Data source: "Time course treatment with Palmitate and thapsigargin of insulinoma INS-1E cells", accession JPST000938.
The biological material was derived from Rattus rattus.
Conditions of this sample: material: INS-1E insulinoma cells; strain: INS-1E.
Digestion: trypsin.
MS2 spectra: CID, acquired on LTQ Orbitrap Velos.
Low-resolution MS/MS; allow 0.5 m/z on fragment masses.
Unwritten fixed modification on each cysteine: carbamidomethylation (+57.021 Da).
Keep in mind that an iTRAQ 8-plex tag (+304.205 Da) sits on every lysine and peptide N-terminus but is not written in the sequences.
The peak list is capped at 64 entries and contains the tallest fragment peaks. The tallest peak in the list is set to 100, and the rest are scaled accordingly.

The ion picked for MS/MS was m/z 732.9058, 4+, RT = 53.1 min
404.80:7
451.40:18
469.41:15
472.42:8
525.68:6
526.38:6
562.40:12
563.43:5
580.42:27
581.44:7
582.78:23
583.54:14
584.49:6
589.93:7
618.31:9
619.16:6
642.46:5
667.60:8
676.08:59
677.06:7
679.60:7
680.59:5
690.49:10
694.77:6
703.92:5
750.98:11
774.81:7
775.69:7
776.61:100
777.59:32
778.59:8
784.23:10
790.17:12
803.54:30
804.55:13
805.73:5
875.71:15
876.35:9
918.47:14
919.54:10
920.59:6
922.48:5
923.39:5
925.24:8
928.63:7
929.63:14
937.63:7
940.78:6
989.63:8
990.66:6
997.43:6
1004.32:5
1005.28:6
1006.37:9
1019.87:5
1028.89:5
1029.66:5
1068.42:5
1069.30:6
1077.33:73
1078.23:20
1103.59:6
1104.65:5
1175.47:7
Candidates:
#1 ARFEELNADLFRGTLDPVEK (99%)
Modified residues: only the fixed ones
Elemental formula: C117[13C]14H210N34[15N]2O39
Calculated monoisotopic mass: 2927.5966 Da
Explained intensity: 50%
Precursor neutral mass: 2927.594 Da
Assignments: y1 (451.40), b5^2+ (469.41), y2-18 (562.40), y2 (580.42), y2 M+1 (581.44), b7^2+ (582.78), b8^2+ (618.31), b9^2+ (676.08), y17^3+ or b17^3+ (750.98), y4 (776.61), y4 M+1 (777.59), y11^2+ (790.17), b5 (937.63), b16^2+ (1077.33)